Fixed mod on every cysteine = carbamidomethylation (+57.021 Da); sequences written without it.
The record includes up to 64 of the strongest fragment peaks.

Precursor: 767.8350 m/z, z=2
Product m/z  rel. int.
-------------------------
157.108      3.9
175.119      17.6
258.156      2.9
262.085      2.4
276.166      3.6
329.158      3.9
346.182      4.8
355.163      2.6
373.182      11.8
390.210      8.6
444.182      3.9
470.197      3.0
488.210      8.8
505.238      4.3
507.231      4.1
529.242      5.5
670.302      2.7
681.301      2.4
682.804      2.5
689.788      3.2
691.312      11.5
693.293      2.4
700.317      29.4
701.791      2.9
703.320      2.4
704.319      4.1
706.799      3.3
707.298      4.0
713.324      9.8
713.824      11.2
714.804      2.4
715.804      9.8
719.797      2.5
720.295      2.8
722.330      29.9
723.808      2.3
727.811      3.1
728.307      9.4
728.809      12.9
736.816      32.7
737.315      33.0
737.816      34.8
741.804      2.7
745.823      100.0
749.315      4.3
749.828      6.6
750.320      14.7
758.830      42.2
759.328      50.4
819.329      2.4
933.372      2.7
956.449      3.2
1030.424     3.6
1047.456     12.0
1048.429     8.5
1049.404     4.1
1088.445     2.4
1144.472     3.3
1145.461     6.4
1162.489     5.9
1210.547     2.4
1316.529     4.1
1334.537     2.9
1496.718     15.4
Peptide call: no confident match

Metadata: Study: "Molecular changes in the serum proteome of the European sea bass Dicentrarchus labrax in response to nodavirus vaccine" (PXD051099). The sample comes from Dicentrarchus labrax. The sample: material: blood serum. The proteins were cleaved with trypsin. Spectra were acquired on Orbitrap Exploris 480.